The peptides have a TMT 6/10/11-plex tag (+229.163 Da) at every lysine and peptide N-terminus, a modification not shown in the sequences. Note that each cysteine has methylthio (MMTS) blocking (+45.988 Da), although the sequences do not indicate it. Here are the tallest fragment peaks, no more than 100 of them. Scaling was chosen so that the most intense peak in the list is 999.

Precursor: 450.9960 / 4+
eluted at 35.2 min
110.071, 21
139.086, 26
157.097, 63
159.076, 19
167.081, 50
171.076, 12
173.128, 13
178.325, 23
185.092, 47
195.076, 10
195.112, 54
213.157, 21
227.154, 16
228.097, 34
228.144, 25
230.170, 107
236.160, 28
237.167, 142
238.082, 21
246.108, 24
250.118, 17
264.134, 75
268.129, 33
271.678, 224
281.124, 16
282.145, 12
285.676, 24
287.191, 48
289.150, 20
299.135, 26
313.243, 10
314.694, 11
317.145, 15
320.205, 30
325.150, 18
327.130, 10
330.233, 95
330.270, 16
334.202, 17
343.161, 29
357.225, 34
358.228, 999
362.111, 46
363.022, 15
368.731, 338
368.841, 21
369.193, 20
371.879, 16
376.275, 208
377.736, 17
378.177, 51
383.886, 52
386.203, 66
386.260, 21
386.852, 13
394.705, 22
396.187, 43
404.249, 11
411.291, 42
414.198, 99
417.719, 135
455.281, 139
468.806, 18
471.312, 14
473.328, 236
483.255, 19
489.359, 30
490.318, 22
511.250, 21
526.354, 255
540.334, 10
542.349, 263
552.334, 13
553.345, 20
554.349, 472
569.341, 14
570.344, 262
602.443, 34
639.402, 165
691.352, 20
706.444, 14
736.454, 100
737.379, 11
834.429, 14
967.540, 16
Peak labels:
376.28	y1
473.33	y2
237.17	y2++
737.38	y4
369.19	y4++
834.43	y5
417.72	y5++
287.19	b1
358.23	b2
455.28	b3
554.35	b4
967.54	b9
542.35	y3-H3PO4
271.68	y3-H3PO4++
639.40	y4-H3PO4
320.21	y4-H3PO4++
736.45	y5-H3PO4
368.73	y5-H3PO4++
404.25	y6-H3PO4++
330.23	a2
526.35	a4
157.10	PS-CO internal
159.08	TG internal
167.08	PS-H2O internal
185.09	PS internal
195.11	PP internal
228.10	STG-H2O internal
246.11	STG internal
317.15	STGA internal
343.16	PSTG internal
362.11	PPS[Phospho] internal
414.20	PSTGA internal
511.25	PSTGAP internal
230.17	cleaved tag
Sequences that fit: {"GAPVPSTGAPPS[Phospho]PK": "99%"}
PTMs: phosphorylation on S12; Molecular formula: C72[13C]8H132N17[15N]2O25P; Precursor error: -2.2 ppm; Intensity explained: 76%; Backbone bonds with an ion: 8 of 13; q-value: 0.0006; Protein: Nascent polypeptide-associated complex subunit alpha, muscle-specific form (Naca, P70670); Taxon: Mus musculus; Precursor neutral mass: 1799.955 Da

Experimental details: The sample analysed here came from Mus musculus. Recorded for this sample: strain: C57BL/6J; material: quadriceps muscle; extract: TiO2 phosphopeptide enrichment (acetyl-lysine flow-through); sex: female; mixed groups: young, aged, aged + Corylin, pooled reference. Proteins were proteolysed with trypsin. Instrument of acquisition: Orbitrap Fusion Lumos.